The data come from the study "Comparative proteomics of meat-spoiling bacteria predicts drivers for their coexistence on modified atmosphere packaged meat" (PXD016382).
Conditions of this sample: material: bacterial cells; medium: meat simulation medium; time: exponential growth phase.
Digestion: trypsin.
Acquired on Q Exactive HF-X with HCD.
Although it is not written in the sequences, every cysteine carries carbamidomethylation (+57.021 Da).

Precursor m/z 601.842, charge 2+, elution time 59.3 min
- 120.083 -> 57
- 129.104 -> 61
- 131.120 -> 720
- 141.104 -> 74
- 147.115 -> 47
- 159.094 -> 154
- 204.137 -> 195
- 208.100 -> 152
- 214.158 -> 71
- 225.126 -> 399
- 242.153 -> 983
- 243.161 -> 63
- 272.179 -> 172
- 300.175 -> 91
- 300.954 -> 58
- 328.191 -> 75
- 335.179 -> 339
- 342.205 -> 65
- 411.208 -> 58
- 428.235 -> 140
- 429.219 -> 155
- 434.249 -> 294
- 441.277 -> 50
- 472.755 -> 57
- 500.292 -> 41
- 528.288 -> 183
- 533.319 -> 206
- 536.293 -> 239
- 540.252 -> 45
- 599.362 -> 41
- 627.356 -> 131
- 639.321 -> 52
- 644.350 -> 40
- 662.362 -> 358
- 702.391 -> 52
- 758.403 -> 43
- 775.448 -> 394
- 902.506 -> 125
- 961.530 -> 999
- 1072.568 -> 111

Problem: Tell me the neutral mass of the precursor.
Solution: That works out to 1201.669 Da: (m/z − 1.00728) × 2.

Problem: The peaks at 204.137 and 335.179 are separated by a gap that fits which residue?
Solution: It works out to 131.042, which fits methionine (M) (residue mass 131.040).

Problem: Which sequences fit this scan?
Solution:
1) LQWIEVVMGK - near certain

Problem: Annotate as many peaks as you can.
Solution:
- 961.530: y8
- 242.153: b2
- 225.126: b2-NH3
- 775.448: y7
- 662.362: y6
- 335.179: y3
- 434.249: y4
- 536.293: y9-H2O++
- 533.319: y5
- 204.137: y2
- 528.288: int(WIEV)
- 272.179: int(WI-CO)
- 429.219: int(WIE)
- 159.094: imm W
- 428.235: b3
- 1072.568: y9-NH3
- 300.175: int(WI)
- 328.191: int(EVV)
- 214.158: a2
- 342.205: int(IEV)
- 129.104: y1-H2O
- 411.208: b3-NH3
- 472.755: y8-NH3++
- 441.277: int(IEVV)
- 147.115: y1
- 644.350: y6-H2O